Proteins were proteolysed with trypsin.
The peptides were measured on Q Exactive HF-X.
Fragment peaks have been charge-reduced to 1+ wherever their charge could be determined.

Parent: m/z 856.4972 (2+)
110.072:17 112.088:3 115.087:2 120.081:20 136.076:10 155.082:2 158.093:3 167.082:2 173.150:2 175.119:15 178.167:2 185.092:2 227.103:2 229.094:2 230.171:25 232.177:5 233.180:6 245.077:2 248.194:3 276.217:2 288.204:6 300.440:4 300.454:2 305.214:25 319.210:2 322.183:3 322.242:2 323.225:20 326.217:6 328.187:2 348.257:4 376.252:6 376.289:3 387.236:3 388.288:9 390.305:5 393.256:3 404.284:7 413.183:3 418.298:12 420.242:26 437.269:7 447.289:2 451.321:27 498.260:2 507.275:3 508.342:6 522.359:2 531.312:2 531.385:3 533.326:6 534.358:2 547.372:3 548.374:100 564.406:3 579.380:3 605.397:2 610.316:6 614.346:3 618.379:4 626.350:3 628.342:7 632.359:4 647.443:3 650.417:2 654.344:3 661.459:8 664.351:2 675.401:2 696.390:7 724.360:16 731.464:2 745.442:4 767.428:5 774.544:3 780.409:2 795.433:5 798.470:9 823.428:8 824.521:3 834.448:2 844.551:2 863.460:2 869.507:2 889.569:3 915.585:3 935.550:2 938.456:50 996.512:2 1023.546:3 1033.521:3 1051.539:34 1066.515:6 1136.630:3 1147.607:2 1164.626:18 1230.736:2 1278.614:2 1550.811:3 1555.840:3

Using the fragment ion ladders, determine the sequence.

Precursor (2+) at m/z 856.4972: neutral mass 1710.980 Da.

The y ions, taken from the C-terminus, build up from water plus a proton (19.018):
y1 451.321: +432.303 = K(+304.21)
y2 548.374: +97.053 = P
y3 661.459: +113.085 = L/I
y4 774.544: +113.085 = L/I
y5 889.569: +115.025 = D
Step from the last y ion to MH+: 822.42 = an unresolved gap

Beginning at a proton (1.007), read the b ions from the N-terminus:
b1 420.242: +419.235 = D with the terminal +304.21
b2 610.316: +190.074 = W(+3.99)
b3 724.360: +114.044 = N
b4 823.428: +99.068 = V
b5 938.456: +115.028 = D
b6 1051.539: +113.083 = L/I
b7 1164.626: +113.087 = L/I
Last b -> MH+ - H2O (whole peptide): 529.35 = possibly K(+304.21) + P (order not shown)

Match: (tmtpro)-DW(kyn)NVDLIPK(tmtpro), calculated mass 1710.980 Da. Telling L from I takes more than these masses.

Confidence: 90%
Peak labels: tag ion (305.21); int VDL (328.19); b1 (420.24); y1 (451.32); y2 (548.37); b2 (610.32); y3 (661.46); b3 (724.36); y4 (774.54); a4 (795.43); b4 (823.43); y5 (889.57); b5 (938.46); a6 (1023.55); b6-H2O (1033.52); b6 (1051.54); a7 (1136.63); b7-NH3 (1147.61); b7 (1164.63)